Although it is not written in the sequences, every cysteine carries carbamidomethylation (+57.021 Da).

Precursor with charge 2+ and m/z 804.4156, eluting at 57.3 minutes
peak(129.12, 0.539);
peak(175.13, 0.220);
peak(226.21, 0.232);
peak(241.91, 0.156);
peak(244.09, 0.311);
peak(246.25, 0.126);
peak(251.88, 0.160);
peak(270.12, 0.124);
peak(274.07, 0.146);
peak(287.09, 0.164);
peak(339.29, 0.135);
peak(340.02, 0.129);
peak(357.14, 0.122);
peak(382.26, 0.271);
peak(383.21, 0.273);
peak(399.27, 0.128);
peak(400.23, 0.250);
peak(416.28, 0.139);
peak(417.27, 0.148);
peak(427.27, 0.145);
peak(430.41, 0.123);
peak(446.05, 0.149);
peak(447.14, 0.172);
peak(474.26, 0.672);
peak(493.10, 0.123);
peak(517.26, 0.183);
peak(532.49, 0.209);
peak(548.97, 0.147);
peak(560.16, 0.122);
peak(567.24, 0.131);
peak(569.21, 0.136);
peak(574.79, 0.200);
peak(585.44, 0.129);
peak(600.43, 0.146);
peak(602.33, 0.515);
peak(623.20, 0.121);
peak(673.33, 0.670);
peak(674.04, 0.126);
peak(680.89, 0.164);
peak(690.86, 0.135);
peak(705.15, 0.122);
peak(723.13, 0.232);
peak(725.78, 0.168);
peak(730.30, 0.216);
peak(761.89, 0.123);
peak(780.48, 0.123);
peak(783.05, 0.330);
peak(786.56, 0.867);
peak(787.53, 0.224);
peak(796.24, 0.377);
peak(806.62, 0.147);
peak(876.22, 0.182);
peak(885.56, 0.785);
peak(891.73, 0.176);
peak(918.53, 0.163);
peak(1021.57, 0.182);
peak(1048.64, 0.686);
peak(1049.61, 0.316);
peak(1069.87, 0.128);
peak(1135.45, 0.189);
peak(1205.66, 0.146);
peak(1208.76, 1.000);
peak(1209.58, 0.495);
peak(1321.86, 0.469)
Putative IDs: {"(carb)-DKLCYVIAQPTTR": "60%", "DK(carb)LCYVIAQPTTR": "25%"}
The doubt is over which residue is modified.
Assigned peaks (top candidate):
175.13	y1
270.12	b2-NH3
287.09	b2
382.26	b3-H2O
383.21	b3-NH3
400.23	b3
474.26	y4
560.16	b4
602.33	y5
673.33	y6
786.56	y7
787.53	y7 13C
796.24	parent-NH3²⁺
885.56	y8
918.53	b7-NH3
1048.64	y9
1049.61	y9 13C
1208.76	y10
1209.58	y10 13C
1321.86	y11

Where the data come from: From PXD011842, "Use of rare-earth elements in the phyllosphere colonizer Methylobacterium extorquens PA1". Taxonomy: Methylorubrum extorquens PA1. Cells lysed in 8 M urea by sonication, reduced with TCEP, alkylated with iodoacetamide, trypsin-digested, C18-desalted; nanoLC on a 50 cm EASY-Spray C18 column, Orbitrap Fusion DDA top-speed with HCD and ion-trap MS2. Sample conditions: strain: PA1; material: bacterial cells. Digestion protease: trypsin. For these measurements the instrument was Orbitrap Fusion and fragmentation was done by HCD. Fragments were measured at unit resolution, so match them within 0.5 m/z.